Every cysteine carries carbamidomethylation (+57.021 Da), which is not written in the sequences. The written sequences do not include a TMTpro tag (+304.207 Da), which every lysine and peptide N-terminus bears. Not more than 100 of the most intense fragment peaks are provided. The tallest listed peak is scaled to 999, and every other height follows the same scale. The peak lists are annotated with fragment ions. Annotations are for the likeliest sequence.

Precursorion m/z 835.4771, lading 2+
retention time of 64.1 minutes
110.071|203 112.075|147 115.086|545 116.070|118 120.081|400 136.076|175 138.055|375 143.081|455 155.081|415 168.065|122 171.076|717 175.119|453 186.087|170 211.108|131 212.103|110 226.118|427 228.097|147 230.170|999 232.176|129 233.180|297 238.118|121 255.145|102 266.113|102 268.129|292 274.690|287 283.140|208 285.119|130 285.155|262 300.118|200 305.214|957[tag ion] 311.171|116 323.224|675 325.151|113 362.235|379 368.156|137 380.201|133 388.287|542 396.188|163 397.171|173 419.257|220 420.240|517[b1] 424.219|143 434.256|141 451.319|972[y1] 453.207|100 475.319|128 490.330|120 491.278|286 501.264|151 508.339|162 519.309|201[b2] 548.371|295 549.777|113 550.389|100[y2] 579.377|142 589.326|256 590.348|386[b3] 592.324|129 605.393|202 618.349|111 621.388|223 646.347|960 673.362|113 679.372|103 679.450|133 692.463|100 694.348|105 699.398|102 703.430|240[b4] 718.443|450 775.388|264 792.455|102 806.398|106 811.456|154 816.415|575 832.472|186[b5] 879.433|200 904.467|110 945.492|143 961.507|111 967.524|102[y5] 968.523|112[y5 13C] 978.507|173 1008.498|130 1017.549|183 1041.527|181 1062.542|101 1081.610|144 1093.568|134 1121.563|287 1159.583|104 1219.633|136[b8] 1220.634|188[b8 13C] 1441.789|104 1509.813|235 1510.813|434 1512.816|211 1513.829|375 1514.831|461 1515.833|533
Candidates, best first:
1. DVALECQVK (strong, 90%)
Mods: only the fixed ones | Chemical formula: C60[13C]14H126N14[15N]4O22S | Error: +1.8 ppm | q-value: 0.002 | Protein match: Hemicentin-1 (HMCN1, Q96RW7) | Protein positions: 1470-1478 | Precursor neutral mass: 1668.940 Da | Residues the ladder does not order: C6-Q7

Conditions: Species: Homo sapiens. Proteins were digested with trypsin. Which instrument and fragmentation? Orbitrap Exploris 480 and HCD.